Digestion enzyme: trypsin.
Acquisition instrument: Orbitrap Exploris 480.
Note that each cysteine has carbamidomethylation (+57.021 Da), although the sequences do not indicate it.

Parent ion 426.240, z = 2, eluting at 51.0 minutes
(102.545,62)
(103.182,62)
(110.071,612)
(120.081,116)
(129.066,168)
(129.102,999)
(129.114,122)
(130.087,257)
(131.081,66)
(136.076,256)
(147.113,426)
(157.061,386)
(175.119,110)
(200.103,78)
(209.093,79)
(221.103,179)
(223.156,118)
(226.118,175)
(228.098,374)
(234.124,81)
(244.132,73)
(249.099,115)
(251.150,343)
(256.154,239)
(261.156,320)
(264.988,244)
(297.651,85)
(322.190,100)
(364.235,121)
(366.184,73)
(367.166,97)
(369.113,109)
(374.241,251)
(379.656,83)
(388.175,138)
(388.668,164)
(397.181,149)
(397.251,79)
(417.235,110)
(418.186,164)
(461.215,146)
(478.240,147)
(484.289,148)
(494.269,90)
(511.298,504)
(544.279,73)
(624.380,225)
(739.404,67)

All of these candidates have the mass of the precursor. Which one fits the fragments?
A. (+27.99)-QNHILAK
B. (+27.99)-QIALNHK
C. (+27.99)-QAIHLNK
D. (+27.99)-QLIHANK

C - (+27.99)-QAIHLNK.

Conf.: 0.90
Peak assignments: 110.071 (imm. H), 129.066 (a1), 129.102 (y1-H2O), 130.087 (y1-NH3), 147.113 (y1), 157.061 (b1), 200.103 (a2), 223.156 (IH-CO internal), 228.098 (b2), 244.132 (y2-NH3), 251.150 (IH internal), 256.154 (y4(2+)), 261.156 (y2), 322.190 (AIH internal), 364.235 (IHL internal), 374.241 (y3), 417.235 (parent-H2O(2+)), 461.215 (b4-NH3), 478.240 (b4), 494.269 (y4-NH3), 511.298 (y4), 624.380 (y5)